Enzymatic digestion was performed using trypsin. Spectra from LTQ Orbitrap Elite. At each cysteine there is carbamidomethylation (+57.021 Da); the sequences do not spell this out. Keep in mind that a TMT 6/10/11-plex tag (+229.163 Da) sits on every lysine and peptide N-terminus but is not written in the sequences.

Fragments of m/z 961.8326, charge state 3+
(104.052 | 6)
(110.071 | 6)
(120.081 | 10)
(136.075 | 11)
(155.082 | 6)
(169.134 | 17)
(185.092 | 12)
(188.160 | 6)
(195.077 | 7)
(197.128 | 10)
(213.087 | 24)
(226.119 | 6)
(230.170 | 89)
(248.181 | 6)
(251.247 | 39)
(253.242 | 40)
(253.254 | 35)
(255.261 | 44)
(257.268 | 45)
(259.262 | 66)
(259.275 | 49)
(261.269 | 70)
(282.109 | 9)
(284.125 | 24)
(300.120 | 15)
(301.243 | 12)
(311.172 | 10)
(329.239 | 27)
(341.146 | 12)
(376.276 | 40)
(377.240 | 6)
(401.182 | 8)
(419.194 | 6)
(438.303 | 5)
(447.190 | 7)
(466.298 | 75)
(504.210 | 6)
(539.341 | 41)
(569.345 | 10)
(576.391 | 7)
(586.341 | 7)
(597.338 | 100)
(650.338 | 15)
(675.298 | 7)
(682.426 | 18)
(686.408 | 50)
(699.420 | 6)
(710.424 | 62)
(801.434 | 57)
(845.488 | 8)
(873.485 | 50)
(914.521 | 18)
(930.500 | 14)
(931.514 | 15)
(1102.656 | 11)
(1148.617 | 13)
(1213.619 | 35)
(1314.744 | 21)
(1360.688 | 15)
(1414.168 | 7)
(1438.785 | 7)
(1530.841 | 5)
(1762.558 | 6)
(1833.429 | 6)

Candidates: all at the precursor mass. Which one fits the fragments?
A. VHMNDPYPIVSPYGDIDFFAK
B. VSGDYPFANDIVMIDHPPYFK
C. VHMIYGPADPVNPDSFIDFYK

C
The matched b and y ions number 4 for A, 3 for B and 14 for C.

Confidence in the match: near certain, 99%
Peak assignments:
  376.276 y1+
  539.341 y2+
  686.408 y3+
  801.434 y4+
  914.521 y5+
  1148.617 y7+
  1360.688 y9+
  329.239 b1+
  466.298 b2+
  597.338 b3+
  710.424 b4+
  873.485 b5+
  930.500 b6+
  1213.619 b9+
  301.243 a1+
  438.303 a2+
  569.345 a3+
  682.426 a4+
  845.488 a5+
  155.082 int(GP)
  169.134 int(PV-CO)
  185.092 int(DP-CO)
  197.128 int(PV)
  213.087 int(DP)
  226.119 int(GPA)
  282.109 int(PDS-H2O)
  284.125 int(PAD)
  300.120 int(PDS)
  311.172 int(PVN)
  341.146 int(GPAD)
  447.190 int(PDSF)
  675.298 int(PDSFID)
  104.052 imm(M)
  110.071 imm(H)
  120.081 imm(F)
  136.075 imm(Y)
  230.170 intact tag